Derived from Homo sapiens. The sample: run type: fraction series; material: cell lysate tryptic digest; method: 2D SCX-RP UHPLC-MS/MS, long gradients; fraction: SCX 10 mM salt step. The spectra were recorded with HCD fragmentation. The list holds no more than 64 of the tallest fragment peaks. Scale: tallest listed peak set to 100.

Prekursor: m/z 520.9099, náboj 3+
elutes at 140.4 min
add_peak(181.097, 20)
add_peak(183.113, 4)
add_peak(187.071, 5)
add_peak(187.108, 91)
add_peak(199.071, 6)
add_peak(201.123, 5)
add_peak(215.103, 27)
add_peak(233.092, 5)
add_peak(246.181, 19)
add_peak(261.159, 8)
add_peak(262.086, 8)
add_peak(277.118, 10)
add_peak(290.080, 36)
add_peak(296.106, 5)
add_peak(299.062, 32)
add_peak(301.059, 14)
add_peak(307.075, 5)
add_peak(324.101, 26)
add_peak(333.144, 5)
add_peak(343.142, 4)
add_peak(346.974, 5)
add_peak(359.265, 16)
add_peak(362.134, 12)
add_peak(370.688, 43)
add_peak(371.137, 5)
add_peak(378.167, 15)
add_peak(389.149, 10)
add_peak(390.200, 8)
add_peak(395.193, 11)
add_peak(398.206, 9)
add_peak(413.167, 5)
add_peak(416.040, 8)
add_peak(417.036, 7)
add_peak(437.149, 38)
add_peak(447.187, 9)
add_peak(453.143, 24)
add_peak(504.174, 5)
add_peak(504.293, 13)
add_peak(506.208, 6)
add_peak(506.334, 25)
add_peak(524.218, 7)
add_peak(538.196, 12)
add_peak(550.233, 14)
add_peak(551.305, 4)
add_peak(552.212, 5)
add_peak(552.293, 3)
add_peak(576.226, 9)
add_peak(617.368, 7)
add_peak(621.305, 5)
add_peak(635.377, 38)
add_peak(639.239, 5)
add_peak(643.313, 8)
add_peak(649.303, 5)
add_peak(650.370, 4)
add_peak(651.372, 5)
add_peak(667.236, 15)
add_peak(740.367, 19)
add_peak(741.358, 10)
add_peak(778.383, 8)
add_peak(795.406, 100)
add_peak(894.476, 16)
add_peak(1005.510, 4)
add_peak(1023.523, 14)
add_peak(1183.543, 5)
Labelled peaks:
246.181: y2
359.265: y3
506.334: y4
635.377: y5
795.406: y6
398.206: y6^2+
894.476: y7
1023.523: y8
1183.543: y9
215.103: b2
378.167: b3
538.196: b4
667.236: b5
617.368: y5-H2O
778.383: y6-NH3
1005.510: y8-H2O
187.108: a2
639.239: a5
261.159: int FL
262.086: int C(+57.02)E-CO
277.118: int EF
290.080: int C(+57.02)E
296.106: int YC(+57.02)-CO
324.101: int YC(+57.02)
371.137: int C(+57.02)EV-H2O
389.149: int C(+57.02)EV
390.200: int EFL
437.149: int C(+57.02)EF
453.143: int YC(+57.02)E
550.233: int C(+57.02)EFL
552.212: int VYC(+57.02)E
Interpretation: DVYC(+57.02)EVC(+57.02)EFLVK - confident
Modified residues: carbamidomethylation on C4 and carbamidomethylation on C7
Elemental formula: C69H105N15O22S2
Monoisotopic mass: 1559.7000 Da
Error: +5.0 ppm
Organism: Homo sapiens
Order not shown by the fragments: D1-V2, V11-K12